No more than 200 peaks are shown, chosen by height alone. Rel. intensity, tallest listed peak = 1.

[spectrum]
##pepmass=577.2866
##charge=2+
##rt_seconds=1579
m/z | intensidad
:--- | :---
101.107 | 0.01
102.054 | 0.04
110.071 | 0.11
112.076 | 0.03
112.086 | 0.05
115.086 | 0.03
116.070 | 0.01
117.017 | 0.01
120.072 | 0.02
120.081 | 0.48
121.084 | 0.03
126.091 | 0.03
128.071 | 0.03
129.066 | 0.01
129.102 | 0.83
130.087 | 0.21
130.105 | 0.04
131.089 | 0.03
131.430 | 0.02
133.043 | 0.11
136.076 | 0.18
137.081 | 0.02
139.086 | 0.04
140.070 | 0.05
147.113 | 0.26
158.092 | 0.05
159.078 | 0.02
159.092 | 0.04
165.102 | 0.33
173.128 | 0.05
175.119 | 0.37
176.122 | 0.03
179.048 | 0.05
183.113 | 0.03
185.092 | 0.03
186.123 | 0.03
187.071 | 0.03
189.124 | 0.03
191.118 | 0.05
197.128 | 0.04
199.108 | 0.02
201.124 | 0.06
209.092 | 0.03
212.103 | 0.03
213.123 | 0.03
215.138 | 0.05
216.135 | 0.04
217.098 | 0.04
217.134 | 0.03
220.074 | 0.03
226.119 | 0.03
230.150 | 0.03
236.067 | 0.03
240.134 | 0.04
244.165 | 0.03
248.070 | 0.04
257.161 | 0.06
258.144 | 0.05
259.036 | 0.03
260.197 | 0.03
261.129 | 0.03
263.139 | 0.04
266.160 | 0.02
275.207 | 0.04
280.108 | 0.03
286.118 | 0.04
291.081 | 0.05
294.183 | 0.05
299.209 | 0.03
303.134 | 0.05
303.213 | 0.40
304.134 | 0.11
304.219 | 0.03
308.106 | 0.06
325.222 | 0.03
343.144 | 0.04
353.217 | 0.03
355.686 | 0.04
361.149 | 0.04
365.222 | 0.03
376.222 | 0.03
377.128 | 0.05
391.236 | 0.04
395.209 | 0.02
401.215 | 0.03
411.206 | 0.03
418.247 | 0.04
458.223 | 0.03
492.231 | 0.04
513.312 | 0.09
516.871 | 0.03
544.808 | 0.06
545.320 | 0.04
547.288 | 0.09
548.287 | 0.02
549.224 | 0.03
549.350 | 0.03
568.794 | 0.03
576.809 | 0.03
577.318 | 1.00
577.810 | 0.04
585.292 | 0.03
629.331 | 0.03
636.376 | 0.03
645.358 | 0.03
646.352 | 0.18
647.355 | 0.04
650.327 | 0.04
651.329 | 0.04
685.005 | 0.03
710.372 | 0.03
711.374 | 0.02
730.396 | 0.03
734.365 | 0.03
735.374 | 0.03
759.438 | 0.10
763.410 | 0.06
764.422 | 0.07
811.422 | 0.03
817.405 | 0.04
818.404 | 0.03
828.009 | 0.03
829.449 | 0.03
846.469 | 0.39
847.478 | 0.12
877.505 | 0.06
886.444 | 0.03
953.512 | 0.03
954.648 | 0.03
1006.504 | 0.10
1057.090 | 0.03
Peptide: FC(cam)SLVEDKR - confident
Formula: C49H80N14O16S; Matched intensity: 31%; Residues the ladder does not order: none
Annotated peaks:
101.11 → Imm-K
102.05 → Imm-E
112.09 → Imm-R-NH3
120.08 → Imm-F
121.08 → Imm-F isotope
133.04 → Imm-C(cam)
158.09 → y1-NH3
175.12 → y1
176.12 → y1 isotope
280.11 → a2
303.21 → y2
304.22 → y2 isotope
308.11 → b2
377.13 → b3-H2O
401.22 → y3-NH3
418.25 → y3
547.29 → y4
548.29 → y4 isotope
629.33 → y5-NH3
646.35 → y5
647.36 → y5 isotope
759.44 → y6
829.45 → y7-NH3
846.47 → y7
847.48 → y7 isotope
1006.50 → y8

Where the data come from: Experimental condition: run type: standard. The fragments were produced by HCD. Material: synthetic peptides.